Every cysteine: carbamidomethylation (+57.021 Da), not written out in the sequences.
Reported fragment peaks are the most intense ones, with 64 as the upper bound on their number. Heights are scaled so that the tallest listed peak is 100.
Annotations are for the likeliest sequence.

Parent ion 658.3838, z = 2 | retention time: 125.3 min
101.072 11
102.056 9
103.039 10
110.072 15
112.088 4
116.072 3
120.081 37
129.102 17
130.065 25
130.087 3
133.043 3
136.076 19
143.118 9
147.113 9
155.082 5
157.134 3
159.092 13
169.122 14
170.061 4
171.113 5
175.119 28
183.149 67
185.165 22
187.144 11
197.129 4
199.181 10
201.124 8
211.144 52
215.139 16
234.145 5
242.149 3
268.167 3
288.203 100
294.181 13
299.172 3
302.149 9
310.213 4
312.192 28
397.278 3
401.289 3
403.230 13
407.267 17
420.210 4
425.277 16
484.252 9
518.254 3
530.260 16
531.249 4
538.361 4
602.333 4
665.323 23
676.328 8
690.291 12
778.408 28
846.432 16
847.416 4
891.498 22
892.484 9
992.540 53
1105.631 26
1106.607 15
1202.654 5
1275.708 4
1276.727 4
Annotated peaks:
| m/z | ion |
|---|---|
| 175.119 | y1 |
| 288.203 | y2 |
| 403.230 | y3 |
| 518.254 | y4 |
| 665.323 | y5 |
| 778.408 | y6 |
| 891.498 | y7 |
| 992.540 | y8 |
| 1105.631 | y9 |
| 211.144 | b2 |
| 425.277 | b4 |
| 538.361 | b5 |
| 407.267 | b4-18 |
| 183.149 | a2 |
| 397.278 | a4 |
| 187.144 | LT-28 internal |
| 197.129 | LT-18 internal |
| 215.139 | LT internal |
| 294.181 | PLT-18 internal |
| 312.192 | PLT internal |
| 112.088 | immonium R-17 |
| 120.081 | immonium F |
Ranking:
1) IPLTLIFDDIR - firm, 99%
Modifications: none
Molecular formula: C62H102N14O17
Calculated mass: 1314.7547 Da
Residues the ladder does not order: I1-P2

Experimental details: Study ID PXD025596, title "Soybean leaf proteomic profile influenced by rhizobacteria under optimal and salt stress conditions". Derived from Glycine max. The sample: material: leaf; setting: growth chamber, vermiculite; time: 28 days after planting. Protease for the digest: trypsin. Spectrometer: Q Exactive HF.